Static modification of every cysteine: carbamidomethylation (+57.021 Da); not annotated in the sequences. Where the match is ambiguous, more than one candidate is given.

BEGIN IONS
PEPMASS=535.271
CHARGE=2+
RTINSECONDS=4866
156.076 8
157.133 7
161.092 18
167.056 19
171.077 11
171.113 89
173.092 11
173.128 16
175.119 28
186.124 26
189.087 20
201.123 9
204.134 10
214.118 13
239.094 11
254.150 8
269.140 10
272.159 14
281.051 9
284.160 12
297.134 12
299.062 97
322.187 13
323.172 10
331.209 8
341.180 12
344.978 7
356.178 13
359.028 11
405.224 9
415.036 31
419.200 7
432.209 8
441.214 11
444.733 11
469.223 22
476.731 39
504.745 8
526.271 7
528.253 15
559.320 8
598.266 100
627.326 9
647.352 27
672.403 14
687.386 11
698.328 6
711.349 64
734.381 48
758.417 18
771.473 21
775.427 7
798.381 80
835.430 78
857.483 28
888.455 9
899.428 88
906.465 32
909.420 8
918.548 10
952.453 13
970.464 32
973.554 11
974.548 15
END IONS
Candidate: VATSIEM[+15.9949]FR (prob. 0.99)
PTMs: oxidation on M7 | Share of listed intensity explained: 63% | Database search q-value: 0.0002 | Cleavage: one end was not made by the enzyme | Residues whose order the peaks leave open: none
Fragment annotation: 598.266 = y4, 171.113 = b2, 899.428 = y7, 798.381 = y6, 835.430 = y7-CH4SO, 711.349 = y5, 734.381 = y6-CH4SO, 476.731 = y8-H2O++, 906.465 = y8-CH4SO, 970.464 = y8, 175.119 = y1, 647.352 = y5-CH4SO, 469.223 = y3, 189.087 = internal-TS, 161.092 = internal-TS-CO, 173.128 = internal-SI-CO, 272.159 = b3, 322.187 = y2, 356.178 = y5++, 952.453 = y8-H2O, 341.180 = b4-H2O, 441.214 = y7-H2O++, 173.092 = internal-AT, 171.077 = internal-TS-H2O, 201.123 = internal-SI, 405.224 = y3-CH4SO, 254.150 = b3-H2O

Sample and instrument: In terms of species, the sample is from Aquifex aeolicus. The sample: strain: VF5; material: cells; medium: SME mineral medium with thiosulfate under H2/CO2; time: late exponential phase; extract: total protein extract (5% SDS), S-Trap digestion. Protein cleavage by trypsin. Mass spectrometer Q Exactive, fragmentation HCD.